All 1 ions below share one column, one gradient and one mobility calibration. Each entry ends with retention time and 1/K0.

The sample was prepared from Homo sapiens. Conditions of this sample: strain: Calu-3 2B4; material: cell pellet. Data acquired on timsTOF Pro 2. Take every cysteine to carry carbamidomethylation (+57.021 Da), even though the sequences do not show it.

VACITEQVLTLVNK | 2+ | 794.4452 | 45.6 min | 1.077